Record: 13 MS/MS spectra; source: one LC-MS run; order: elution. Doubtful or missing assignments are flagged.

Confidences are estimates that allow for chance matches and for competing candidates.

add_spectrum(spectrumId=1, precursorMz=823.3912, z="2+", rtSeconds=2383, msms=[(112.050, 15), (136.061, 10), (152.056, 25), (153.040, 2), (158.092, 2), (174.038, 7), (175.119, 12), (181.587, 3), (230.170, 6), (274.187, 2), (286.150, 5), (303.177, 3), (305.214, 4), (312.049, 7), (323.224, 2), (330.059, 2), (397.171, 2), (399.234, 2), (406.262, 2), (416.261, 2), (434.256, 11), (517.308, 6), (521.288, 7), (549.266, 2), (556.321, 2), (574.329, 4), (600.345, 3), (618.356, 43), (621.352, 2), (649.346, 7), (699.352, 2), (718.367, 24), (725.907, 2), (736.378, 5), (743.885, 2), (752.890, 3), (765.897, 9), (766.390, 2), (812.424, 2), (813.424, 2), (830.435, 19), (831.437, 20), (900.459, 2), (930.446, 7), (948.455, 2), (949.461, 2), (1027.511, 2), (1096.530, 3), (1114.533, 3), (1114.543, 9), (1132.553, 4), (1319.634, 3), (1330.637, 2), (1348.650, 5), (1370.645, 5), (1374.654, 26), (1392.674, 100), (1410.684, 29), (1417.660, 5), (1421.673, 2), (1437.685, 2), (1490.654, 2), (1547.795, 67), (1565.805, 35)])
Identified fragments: y1-NH3 (158.092), y1 (175.119), y2-NH3 (286.150), y2 (303.177), cleaved tag (305.214), y3-NH3 (399.234), a1 (406.262), y3 (416.261), b1 (434.256), y4 (517.308), b2 (521.288), y5-H2O (600.345), y5 (618.356), a3 (621.352), b3 (649.346), b4-H3PO4 (718.367), y7-H2O (812.424), y7 (830.435), y7 iso1 (831.437), b6-H3PO4 (930.446), y9-H3PO4 (1027.511), y10-H3PO4 (1114.543), b8-H3PO4 (1132.553)
Candidates, best first:
  (tmtpro)-ESQS(ph)PDTTIQR (confidence 99%)
PTMs: a TMTpro tag on the N-terminus and phosphorylation on S4; Calculated monoisotopic mass: 1644.7681 Da; Protein: Transportin-1 (Tnpo1, Q8BFY9)

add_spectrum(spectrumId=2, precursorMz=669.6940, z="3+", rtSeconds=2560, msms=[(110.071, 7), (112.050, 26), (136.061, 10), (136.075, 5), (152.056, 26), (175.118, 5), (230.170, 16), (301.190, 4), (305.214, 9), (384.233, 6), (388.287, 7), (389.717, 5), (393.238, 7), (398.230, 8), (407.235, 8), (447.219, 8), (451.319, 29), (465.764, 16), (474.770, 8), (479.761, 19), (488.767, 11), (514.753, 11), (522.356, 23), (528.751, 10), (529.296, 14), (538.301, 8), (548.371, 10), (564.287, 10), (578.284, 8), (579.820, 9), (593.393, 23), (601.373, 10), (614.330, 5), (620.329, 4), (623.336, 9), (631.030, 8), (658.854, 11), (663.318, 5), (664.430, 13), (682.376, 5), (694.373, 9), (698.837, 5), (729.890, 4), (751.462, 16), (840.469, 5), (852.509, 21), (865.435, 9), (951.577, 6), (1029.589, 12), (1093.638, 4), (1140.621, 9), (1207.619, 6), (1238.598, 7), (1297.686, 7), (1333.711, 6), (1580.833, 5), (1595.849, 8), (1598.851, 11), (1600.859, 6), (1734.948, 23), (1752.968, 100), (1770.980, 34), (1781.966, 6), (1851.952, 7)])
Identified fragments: immonium H (110.071), immonium Y (136.075), b3-H3PO4^2+ (301.190), cleaved tag (305.214), b5-H3PO4^2+ (398.230), b5^2+ (447.219), y1 (451.319), b6-H3PO4^2+ (479.761), y2 (522.356), b6^2+ (528.751), b7-H3PO4^2+ (529.296), b7^2+ (578.284), b8-H3PO4^2+ (579.820), y3 (593.393), b3-H3PO4 (601.373), b9-H3PO4^2+ (623.336), b10-H3PO4^2+ (658.854), b9-H2O^2+ (663.318), y4 (664.430), b11-H3PO4^2+ (694.373), b10-H2O^2+ (698.837), b12-H3PO4^2+ (729.890), y5 (751.462), y6 (852.509), y7 (951.577), b8-H2O (1238.598)
Candidates, best first:
  (tmtpro)-RAS(ph)GHYVTSAAAK(tmtpro) (confidence 99%)
PTMs: a TMTpro tag on the N-terminus, phosphorylation on S3 and a TMTpro tag on K13; Calculated monoisotopic mass: 2006.0596 Da; Protein: Cordon-bleu protein-like 1 (Cobll1, Q3UMF0)

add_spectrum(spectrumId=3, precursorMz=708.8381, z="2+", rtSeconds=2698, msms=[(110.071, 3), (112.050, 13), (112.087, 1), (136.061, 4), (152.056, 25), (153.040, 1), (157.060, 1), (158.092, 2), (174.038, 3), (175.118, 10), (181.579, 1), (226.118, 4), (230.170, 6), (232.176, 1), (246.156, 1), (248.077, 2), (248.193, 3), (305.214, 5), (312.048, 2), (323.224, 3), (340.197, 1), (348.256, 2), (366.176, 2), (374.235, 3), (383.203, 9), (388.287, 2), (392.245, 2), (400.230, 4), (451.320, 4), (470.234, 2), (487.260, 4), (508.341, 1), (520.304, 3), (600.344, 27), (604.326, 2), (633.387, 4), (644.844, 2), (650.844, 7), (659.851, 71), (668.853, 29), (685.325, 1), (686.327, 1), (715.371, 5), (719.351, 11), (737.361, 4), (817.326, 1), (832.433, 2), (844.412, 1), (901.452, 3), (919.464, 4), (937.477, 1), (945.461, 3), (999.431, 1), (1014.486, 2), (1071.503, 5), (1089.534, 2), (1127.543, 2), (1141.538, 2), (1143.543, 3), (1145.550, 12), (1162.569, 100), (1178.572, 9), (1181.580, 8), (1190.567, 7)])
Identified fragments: immonium R-NH3 (112.087), y1-NH3 (158.092), y1 (175.118), cleaved tag (305.214), y3-NH3 (383.203), y3 (400.230), y4-NH3 (470.234), y4 (487.260), y5 (600.344), b3-H3PO4 (604.326), precursor-H3PO4^2+ (659.851), y6 (715.371), b4-H3PO4 (719.351), b4 (817.326), b5-H3PO4 (832.433), y7 (844.412), b6-H3PO4 (919.464), y8 (945.461), b6-H2O (999.431)
Candidates, best first:
  (tmtpro)-S(ph)TEDLSPQR (confidence 85%)
  (tmtpro)-ST(ph)EDLSPQR (confidence 15%)
The doubt is over which residue is modified.
PTMs: a TMTpro tag on the N-terminus and phosphorylation on S1; Calculated monoisotopic mass: 1415.6618 Da; Protein: Erbin (Erbin, Q80TH2)

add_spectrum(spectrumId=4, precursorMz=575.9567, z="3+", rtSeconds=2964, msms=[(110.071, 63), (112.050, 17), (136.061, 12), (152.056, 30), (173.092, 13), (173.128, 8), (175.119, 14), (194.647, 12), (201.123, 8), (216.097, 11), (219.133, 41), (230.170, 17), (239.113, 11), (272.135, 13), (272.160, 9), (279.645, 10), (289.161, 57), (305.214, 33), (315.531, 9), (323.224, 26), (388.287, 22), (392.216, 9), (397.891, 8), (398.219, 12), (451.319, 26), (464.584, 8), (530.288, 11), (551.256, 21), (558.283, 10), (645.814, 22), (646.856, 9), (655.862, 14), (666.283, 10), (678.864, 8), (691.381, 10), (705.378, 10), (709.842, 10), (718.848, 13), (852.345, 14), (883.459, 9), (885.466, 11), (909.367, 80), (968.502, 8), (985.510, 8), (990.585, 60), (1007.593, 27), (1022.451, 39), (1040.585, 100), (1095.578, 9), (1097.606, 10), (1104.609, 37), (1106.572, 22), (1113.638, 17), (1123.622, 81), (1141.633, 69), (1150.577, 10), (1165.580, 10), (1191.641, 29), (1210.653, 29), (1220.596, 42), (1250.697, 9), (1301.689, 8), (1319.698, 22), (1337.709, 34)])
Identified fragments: y2-H2O (201.123), y2 (219.133), y3-H2O (272.160), cleaved tag (305.214), b6-H2O^2+ (645.814), b8-H3PO4^2+ (705.378), b7-H2O^2+ (709.842), b7^2+ (718.848), b4 (1106.572), b5-H3PO4 (1123.622), y8-NH3 (1150.577), b6-H3PO4 (1210.653)
Candidates, best first:
  (tmtpro)-SS(ph)DK(tmtpro)DSQATV (confidence 70%)
  (tmtpro)-S(ph)SDK(tmtpro)DSQATV (confidence 25%)
The doubt is over which residue is modified.
Protein: Solute carrier family 23 member 2 (Slc23a2, Q9EPR4)

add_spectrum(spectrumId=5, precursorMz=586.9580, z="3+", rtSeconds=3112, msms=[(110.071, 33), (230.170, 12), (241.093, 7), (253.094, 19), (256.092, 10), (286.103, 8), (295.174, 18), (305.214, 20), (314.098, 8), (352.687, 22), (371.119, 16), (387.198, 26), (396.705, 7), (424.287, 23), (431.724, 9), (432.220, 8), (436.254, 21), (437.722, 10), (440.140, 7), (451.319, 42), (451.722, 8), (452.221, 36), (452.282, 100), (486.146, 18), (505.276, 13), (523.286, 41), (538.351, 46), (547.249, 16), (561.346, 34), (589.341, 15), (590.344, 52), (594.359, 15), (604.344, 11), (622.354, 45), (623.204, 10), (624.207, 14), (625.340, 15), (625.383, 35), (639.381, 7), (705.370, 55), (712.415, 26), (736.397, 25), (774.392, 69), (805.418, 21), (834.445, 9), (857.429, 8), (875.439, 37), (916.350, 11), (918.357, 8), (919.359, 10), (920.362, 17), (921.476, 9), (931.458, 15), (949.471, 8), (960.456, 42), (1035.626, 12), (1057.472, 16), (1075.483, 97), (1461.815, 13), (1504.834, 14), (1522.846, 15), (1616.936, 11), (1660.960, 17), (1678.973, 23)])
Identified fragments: cleaved tag (305.214), b1 (436.254), y1 (451.319), b2-H2O (505.276), b2 (523.286), y2 (538.351), a3 (594.359), b3-H2O (604.344), b3 (622.354), y3 (625.383), y4 (712.415), b4 (736.397), b5-H3PO4 (805.418), b7-H3PO4 (949.471)
Candidates, best first:
  (tmtpro)-MSVNS(ph)GSSSSK(tmtpro) (confidence 95%)
  (tmtpro)-MSVNSGS(ph)SSSK(tmtpro) (confidence 5%)
The doubt is over which residue is modified.
PTMs: a TMTpro tag on the N-terminus, phosphorylation on S5 and a TMTpro tag on K11; Calculated monoisotopic mass: 1757.8516 Da; Protein: Cohesin subunit SA-1 (Stag1, Q9D3E6)

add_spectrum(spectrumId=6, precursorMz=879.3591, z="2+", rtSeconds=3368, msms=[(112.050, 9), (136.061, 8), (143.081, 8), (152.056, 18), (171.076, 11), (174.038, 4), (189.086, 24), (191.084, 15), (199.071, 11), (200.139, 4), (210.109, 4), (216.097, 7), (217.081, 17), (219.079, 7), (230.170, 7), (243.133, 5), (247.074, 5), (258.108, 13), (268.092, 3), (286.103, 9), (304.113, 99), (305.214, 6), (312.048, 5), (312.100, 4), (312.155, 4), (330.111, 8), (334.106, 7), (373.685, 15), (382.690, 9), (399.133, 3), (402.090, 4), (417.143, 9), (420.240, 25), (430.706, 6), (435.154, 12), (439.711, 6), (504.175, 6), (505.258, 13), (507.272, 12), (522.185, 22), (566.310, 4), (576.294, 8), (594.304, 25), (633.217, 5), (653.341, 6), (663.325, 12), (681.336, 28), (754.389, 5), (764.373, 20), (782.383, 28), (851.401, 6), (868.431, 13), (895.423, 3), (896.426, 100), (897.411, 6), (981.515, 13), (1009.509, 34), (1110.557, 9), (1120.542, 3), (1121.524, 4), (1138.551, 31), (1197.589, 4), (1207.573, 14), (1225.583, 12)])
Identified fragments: y2-H3PO4 (189.086), int(SM-CO) (191.084), int(ES-H2O) (199.071), int(TN) (216.097), int(ES) (217.081), int(SM) (219.079), int(LE) (243.133), int(MD) (247.074), y3-H3PO4 (304.113), cleaved tag (305.214), int(SMD) (334.106), y3 (402.090), b1 (420.240), y4-H3PO4 (435.154), b2 (507.272), y5-H3PO4 (522.185), a3 (566.310), b3-H2O (576.294), b3 (594.304), a4 (653.341), b4-H2O (663.325), b4 (681.336), a5 (754.389), b5-H2O (764.373), b5 (782.383), a6 (868.431), b6 (896.426), a7 (981.515), b7 (1009.509), a8 (1110.557), b8-H2O (1120.542), b8-NH3 (1121.524), b8 (1138.551), a9 (1197.589), b9-H2O (1207.573), b9 (1225.583)
Candidates, best first:
  (tmtpro)-DSSSTNLESMDTS(ph) (confidence 60%)
  (tmtpro)-DSSSTNLESMDT(ph)S (confidence 35%)
The doubt is over which residue is modified.
Protein: Cullin-associated NEDD8-dissociated protein 1 (Cand1, Q6ZQ38)

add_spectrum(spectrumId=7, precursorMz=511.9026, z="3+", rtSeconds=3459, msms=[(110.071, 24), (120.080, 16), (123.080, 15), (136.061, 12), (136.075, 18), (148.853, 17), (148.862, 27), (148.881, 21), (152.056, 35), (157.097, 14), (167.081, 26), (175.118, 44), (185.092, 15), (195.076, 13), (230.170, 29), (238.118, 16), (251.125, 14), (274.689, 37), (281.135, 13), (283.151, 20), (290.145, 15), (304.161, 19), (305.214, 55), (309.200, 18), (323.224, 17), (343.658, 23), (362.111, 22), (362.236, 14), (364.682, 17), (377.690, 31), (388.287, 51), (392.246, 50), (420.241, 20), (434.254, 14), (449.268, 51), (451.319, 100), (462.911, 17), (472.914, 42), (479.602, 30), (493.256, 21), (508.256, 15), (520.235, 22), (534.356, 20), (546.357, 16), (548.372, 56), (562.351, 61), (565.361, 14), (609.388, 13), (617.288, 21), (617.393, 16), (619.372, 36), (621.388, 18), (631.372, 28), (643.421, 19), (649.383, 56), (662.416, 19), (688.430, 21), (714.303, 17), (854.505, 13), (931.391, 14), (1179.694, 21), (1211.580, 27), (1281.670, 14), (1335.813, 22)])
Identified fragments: y1 (175.118), y2 (304.161), cleaved tag (305.214), y6-H3PO4^2+ (343.658), b1 (392.246), y4 (520.235), a3 (534.356), b3 (562.351), y5 (617.288), b4 (619.372), y9-H3PO4 (931.391)
Candidates, best first:
  (tmtpro)-SLGGMS(ph)PSEER (confidence 99%)
PTMs: a TMTpro tag on the N-terminus and phosphorylation on S6; Calculated monoisotopic mass: 1532.6867 Da; Protein: Unconventional myosin-IXa (Myo9a, Q8C170)

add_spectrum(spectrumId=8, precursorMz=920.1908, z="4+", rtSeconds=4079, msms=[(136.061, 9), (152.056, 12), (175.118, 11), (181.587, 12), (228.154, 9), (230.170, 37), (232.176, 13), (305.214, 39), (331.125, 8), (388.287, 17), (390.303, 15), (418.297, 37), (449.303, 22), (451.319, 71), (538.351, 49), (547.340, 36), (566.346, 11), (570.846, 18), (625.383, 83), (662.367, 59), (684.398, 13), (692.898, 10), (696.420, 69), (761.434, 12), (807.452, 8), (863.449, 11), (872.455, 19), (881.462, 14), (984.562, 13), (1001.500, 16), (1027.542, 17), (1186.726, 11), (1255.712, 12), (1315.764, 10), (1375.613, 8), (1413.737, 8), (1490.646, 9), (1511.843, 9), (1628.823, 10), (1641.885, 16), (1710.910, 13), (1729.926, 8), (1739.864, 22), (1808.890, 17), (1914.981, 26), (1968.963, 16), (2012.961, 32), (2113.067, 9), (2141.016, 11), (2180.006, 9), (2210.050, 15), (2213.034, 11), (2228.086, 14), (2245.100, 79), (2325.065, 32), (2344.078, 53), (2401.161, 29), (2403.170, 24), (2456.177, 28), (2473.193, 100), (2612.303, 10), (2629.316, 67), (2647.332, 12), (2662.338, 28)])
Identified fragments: cleaved tag (305.214), int(DQS) (331.125), a1 (390.303), b1 (418.297), y1 (451.319), y2 (538.351), b2 (547.340), y3 (625.383), b3 (684.398), y4 (696.420), y5-NH3 (807.452), b13-NH3 (2141.016)
Candidates, best first:
  (tmtpro)-LEHSK(tmtpro)ESQES(ph)ADQSDVIDS(ph)QASSK(tmtpro) (confidence 10%)
  (tmtpro)-LEHSK(tmtpro)ESQESADQS(ph)DVIDS(ph)QASSK(tmtpro) (confidence 10%)
  (tmtpro)-LEHS(ph)K(tmtpro)ES(ph)QESADQSDVIDSQASSK(tmtpro) (confidence 10%)
  (tmtpro)-LEHSK(tmtpro)ES(ph)QESADQSDVIDS(ph)QASSK(tmtpro) (confidence 10%)
  other (confidence 60%)
The doubt is over which residue is modified.

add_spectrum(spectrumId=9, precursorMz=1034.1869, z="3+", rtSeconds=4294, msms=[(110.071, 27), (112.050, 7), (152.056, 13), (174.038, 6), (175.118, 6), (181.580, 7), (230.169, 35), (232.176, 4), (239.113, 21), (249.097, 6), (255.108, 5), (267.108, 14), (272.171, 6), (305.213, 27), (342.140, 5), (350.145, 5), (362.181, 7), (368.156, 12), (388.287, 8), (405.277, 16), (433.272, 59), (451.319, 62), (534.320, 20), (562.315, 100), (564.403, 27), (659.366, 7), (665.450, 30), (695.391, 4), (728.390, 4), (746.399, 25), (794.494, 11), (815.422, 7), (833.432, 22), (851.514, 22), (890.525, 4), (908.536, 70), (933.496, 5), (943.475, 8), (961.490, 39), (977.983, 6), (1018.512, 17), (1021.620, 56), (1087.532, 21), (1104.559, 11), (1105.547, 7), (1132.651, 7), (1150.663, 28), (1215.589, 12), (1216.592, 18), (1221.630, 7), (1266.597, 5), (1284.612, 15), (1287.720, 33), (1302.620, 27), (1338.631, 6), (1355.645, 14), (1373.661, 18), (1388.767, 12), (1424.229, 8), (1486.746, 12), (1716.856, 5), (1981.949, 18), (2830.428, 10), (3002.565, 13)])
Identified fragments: immonium H (110.071), int(TH) (239.113), int(HE-H2O) (249.097), int(HE) (267.108), cleaved tag (305.213), int(THE-H2O) (350.145), int(THE) (368.156), a1 (405.277), b1 (433.272), y1 (451.319), a2 (534.320), b2 (562.315), y2 (564.403), b3 (659.366), y3 (665.450), b4-H2O (728.390), b4 (746.399), y4 (794.494), b5-H2O (815.422), b5 (833.432), y5 (851.514), y6-H2O (890.525), y6 (908.536), a6 (933.496), b6-H2O (943.475), b6 (961.490), b7 (1018.512), y7 (1021.620), b8-H2O (1087.532), b8 (1105.547), y8-H2O (1132.651), y8 (1150.663), b9-H2O (1215.589), b9-H2O iso1 (1216.592), y9 (1287.720), b10-H3PO4 (1302.620), b11-H3PO4 (1373.661), y10 (1388.767), b12-H3PO4 (1486.746), b16-H3PO4 (1981.949)
Candidates, best first:
  (tmtpro)-QEPSSQGSQS(ph)ALQTHELGGETLK(tmtpro) (confidence 90%)
  (tmtpro)-QEPSSQGS(ph)QSALQTHELGGETLK(tmtpro) (confidence 5%)
The doubt is over which residue is modified.
PTMs: a TMTpro tag on the N-terminus, phosphorylation on S10 and a TMTpro tag on K23; Calculated monoisotopic mass: 3099.5371 Da; Protein: Transmembrane protein 154 (Tmem154, Q8C4Q9)

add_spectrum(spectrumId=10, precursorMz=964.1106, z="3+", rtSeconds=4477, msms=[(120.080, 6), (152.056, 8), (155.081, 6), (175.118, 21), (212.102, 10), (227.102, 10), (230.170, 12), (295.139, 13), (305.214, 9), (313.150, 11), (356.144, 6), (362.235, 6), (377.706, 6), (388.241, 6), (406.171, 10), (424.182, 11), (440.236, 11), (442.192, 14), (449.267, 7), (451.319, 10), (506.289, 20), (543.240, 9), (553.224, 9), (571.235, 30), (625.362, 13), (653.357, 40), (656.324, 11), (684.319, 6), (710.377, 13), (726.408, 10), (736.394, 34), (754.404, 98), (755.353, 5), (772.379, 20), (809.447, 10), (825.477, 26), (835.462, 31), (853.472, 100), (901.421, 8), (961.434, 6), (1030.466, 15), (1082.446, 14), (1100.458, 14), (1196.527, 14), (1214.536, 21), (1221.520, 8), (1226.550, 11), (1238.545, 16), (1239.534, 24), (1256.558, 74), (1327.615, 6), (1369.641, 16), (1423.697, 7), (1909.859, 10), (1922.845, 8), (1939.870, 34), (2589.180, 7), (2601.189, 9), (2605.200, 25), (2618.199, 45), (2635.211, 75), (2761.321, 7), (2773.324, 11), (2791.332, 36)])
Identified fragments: immonium F (120.080), int(PG) (155.081), y1 (175.118), int(PGG) (212.102), int(PE) (227.102), cleaved tag (305.214), int(PGGT) (313.150), int(PEE) (356.144), b1 (362.235), y3 (388.241), int(PGGTE) (442.192), b2 (449.267), b3 (506.289), int(PGGTEE) (571.235), a4 (625.362), b4 (653.357), a5 (726.408), b5-H2O (736.394), b5 (754.404), y9-H3PO4 (772.379), a6 (825.477), b6-H2O (835.462), b6 (853.472), y10-H3PO4 (901.421), y11-H3PO4 (1030.466), y24^2+ (1221.520), y13-H3PO4 (1256.558), y14-H3PO4 (1369.641), b12 (1423.697), y20-H3PO4 (1939.870)
Candidates, best first:
  (tmtpro)-GSGFTVPGGTEELPEEEGGGGSS(ph)GRR (confidence 60%)
  (tmtpro)-GSGFTVPGGTEELPEEEGGGGS(ph)SGRR (confidence 40%)
The doubt is over which residue is modified.
Protein: Mediator of RNA polymerase II transcription subunit 12 (Med12, A2AGH6)

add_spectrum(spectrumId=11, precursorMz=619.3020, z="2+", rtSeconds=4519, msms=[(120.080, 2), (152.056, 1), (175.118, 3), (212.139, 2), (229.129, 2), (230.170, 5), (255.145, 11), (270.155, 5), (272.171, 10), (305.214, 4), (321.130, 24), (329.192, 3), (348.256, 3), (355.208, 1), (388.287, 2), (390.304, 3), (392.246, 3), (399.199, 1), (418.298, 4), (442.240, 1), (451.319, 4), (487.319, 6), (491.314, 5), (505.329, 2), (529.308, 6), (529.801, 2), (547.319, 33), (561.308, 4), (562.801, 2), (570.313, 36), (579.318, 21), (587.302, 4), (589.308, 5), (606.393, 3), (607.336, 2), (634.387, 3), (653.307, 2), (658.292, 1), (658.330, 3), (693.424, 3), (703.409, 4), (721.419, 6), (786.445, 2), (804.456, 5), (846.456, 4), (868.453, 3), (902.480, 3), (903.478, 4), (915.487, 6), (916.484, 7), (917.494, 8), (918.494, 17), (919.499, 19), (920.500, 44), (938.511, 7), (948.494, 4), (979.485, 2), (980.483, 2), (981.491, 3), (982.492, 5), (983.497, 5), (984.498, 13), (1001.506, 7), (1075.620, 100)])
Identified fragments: immonium F (120.080), y1 (175.118), y2-NH3 (255.145), y2 (272.171), cleaved tag (305.214), y3-CH4SO (355.208), a1 (390.304), b1 (418.298), y4-CH4SO (442.240), b2-H3PO4 (487.319), precursor-H3PO4^2+ (570.313), precursor-CH4SO^2+ (587.302), y5-CH4SO (589.308), b3-H3PO4 (634.387), y5 (653.307), b4-H3PO4 (721.419), b5-H3PO4 (868.453)
Candidates, best first:
  (tmtpro)-LS(ph)FSM(ox)PR (confidence 85%)
  (tmtpro)-LSFS(ph)M(ox)PR (confidence 15%)
The doubt is over which residue is modified.
PTMs: a TMTpro tag on the N-terminus, phosphorylation on S2 and oxidation on M5; Calculated monoisotopic mass: 1236.5899 Da; Protein: AHNAK nucleoprotein 2 (Ahnak2, A0A7N9VR94)

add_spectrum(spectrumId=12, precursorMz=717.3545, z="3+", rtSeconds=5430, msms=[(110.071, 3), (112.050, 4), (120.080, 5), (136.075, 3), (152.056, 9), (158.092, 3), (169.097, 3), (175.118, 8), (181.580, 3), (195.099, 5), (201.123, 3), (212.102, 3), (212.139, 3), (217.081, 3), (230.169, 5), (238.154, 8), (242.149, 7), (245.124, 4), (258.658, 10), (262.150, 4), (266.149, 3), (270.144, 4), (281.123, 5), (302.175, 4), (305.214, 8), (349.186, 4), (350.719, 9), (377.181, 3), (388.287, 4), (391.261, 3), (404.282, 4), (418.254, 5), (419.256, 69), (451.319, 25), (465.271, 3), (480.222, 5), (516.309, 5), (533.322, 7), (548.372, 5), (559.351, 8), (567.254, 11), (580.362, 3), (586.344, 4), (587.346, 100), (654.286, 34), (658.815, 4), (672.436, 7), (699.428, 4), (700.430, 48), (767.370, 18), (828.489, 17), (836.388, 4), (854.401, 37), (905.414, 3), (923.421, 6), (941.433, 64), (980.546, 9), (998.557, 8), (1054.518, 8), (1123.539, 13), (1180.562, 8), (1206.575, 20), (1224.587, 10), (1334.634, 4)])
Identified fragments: y1-NH3 (158.092), int(PA) (169.097), y1 (175.118), int(LS) (201.123), int(LQ) (242.149), y2-NH3 (245.124), y2 (262.150), cleaved tag (305.214), a1 (391.261), b1 (419.256), y4 (480.222), b2 (516.309), a3 (559.351), y5 (567.254), b3 (587.346), y6 (654.286), a4 (672.436), b4 (700.430), y7 (767.370), b5 (828.489), y8-H2O (836.388), y8 (854.401), y9-H2O (923.421), y9 (941.433), b7-H3PO4 (998.557), y10 (1054.518), y11-H3PO4 (1123.539), y12-H3PO4 (1224.587)
Candidates, best first:
  (tmtpro)-NPALQTS(ph)LSSLSSSMSR (confidence 98%)
PTMs: a TMTpro tag on the N-terminus and phosphorylation on S7; Calculated monoisotopic mass: 2149.0411 Da; Protein: Palmitoyltransferase ZDHHC8 (Zdhhc8, Q5Y5T5)

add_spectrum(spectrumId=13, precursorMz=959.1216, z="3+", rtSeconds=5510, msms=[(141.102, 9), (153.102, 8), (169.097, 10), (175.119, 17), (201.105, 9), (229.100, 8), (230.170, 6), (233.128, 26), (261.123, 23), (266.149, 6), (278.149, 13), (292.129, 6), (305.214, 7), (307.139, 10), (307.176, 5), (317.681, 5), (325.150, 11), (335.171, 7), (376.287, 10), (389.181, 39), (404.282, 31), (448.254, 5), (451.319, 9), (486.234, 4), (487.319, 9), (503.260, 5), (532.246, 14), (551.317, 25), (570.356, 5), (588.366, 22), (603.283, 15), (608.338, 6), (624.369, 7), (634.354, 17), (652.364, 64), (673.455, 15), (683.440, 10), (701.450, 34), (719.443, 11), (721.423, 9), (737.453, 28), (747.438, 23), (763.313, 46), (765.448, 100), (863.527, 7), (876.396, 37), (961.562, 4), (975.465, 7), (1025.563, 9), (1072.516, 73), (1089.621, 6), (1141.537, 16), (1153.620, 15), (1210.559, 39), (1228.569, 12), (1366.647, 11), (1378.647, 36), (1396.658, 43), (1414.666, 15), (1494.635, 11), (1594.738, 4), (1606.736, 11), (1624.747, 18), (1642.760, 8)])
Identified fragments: int(PA-CO) (141.102), int(PA) (169.097), y1 (175.119), int(PM-CO) (201.105), int(PM) (229.100), int(PY-CO) (233.128), int(PY) (261.123), int(YQ) (292.129), cleaved tag (305.214), a1 (376.287), int(PYQ) (389.181), b1 (404.282), int(PYQP) (486.234), b2-CH4SO (487.319), y5 (532.246), b2 (551.317), b3-CH4SO (588.366), y6 (603.283), a3 (624.369), b3-H2O (634.354), b3 (652.364), b4-CH4SO (701.450), a4 (737.453), b4-H2O (747.438), y7 (763.313), b4 (765.448), y8 (876.396), b6-CH4SO (961.562), y9 (975.465), b6 (1025.563), y10 (1072.516), b7-CH4SO (1089.621), y11-H3PO4 (1141.537), b7 (1153.620), y12-H3PO4 (1228.569), y14-H3PO4 (1396.658), y14 (1494.635), y16-H3PO4 (1624.747)
Candidates, best first:
  (tmtpro)-VM(ox)TIPYQPMPASS(ph)PVIC(cam)AGGQDR (confidence 95%)
PTMs: a TMTpro tag on the N-terminus, oxidation on M2, phosphorylation on S13 and carbamidomethylation on C17; Calculated monoisotopic mass: 2874.3440 Da; Protein: Poly(rC)-binding protein 1 (Pcbp1, P60335)

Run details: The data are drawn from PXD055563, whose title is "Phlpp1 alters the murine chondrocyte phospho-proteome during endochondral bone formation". Species: Mus musculus. Conditions of this sample: material: chondrocytes; extract: phosphopeptide enriched (Fe-NTA); fraction: 01. Peptides were generated by digestion with trypsin. Acquisition was done on Orbitrap Fusion Lumos.